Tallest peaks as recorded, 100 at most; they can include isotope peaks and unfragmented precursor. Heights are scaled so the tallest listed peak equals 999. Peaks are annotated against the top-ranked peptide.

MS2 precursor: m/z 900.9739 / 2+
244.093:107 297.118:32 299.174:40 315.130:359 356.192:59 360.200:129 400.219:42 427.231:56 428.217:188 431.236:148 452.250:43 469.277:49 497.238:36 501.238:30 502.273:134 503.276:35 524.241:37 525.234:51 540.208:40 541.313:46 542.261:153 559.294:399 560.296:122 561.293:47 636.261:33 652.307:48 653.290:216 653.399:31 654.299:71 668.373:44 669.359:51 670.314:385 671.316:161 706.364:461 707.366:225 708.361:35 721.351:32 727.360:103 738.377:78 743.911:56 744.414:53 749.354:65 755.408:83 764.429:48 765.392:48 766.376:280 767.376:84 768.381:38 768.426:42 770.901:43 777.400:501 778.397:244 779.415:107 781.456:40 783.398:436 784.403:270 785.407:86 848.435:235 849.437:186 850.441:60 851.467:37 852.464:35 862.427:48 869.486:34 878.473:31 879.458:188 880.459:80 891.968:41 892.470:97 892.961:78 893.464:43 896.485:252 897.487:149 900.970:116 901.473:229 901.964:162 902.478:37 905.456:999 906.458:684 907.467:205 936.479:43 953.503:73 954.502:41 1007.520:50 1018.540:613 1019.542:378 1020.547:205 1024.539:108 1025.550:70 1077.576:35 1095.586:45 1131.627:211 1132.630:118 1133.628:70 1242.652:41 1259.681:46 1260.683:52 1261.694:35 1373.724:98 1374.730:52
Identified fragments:
y3 +GQR	360.20
y4 +A	431.24
y5 +A	502.27
y6 +G	559.29
y7 +F	706.36
y8 +A	777.40
y9 +A	848.44
y10 +G	905.46
y11 +L	1018.54
b7	783.40
b8 +L	896.49
b9 +G	953.50
b10 +A	1024.54
b11 +A	1095.59
b12 +F	1242.65
y6-NH3	542.26
b7-H2O	765.39
b7-NH3	766.38
b8-H2O	878.47
b8-NH3	879.46
b9-NH3	936.48
b10-NH3	1007.52
b11-H2O	1077.58
a7	755.41
precursor-H2O++	891.97
precursor-NH3++	892.47
precursor++	900.97
internal-LNQ	356.19
internal-QALN	427.23
y5 13C	503.28
y6 13C	560.30
y7 13C	707.37
b7-NH3 13C	767.38
b7-NH3 13C2	768.38
y8 13C	778.40
b7 13C	784.40
b7 13C2	785.41
y9 13C	849.44
y9 13C2	850.44
b8-NH3 13C	880.46
b8 13C	897.49
precursor++ 13C	901.47
y10 13C	906.46
y10 13C2	907.47
b9 13C	954.50
y11 13C	1019.54
y11 13C2	1020.55
b10 13C	1025.55
Sequences that fit:
- EQALNQVLGAAFGAAGQR (prob. 0.75)
- none of these (prob. 0.25)

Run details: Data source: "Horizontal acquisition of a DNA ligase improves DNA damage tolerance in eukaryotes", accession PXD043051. Sample source (organism): Adineta vaga. Conditions of this sample: material: whole animal soluble protein extract. Digestion enzyme: trypsin. Mass spectrometer: timsTOF Pro.